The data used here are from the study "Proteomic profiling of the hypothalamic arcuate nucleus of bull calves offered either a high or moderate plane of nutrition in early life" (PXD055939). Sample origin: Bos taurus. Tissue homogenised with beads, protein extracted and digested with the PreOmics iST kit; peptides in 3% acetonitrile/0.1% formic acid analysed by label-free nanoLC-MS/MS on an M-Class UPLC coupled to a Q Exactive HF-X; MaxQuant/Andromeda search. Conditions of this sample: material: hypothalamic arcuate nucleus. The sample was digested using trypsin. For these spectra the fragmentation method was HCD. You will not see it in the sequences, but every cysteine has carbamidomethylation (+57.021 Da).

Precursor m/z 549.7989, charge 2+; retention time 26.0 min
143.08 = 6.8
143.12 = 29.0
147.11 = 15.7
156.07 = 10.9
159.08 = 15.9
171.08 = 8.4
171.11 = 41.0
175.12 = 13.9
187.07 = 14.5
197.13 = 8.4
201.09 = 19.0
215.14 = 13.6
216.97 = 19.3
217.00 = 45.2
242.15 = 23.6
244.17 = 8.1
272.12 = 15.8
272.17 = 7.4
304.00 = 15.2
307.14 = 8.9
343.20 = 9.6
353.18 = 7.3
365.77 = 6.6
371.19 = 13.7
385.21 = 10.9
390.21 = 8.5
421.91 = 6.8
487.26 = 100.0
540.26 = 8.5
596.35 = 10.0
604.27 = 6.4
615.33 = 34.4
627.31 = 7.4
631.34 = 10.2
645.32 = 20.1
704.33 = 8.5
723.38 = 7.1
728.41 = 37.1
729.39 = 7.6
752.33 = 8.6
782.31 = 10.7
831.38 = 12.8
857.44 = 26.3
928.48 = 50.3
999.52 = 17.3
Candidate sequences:
- VAAELQPSQR	secure
PTMs: none
Error: +0.3 ppm
Share of listed intensity explained: 59%
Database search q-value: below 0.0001
Source protein: Tensin 2 (TNS2, A0AAA9RZF9)
Residues: 355-364
Measured neutral mass: 1097.583 Da
Stretches of unproven order: S8-Q9
Peaks accounted for:
487.26: y4
928.48: y8
171.11: b2
728.41: y6
615.33: y5
143.12: a2
857.44: y7
242.15: b3
201.09: int. AE
999.52: y9
272.12: int. AAE
175.12: y1
371.19: b4
385.21: int. AAEL
343.20: a4
390.21: y3
353.18: b4-18
143.08: int. AA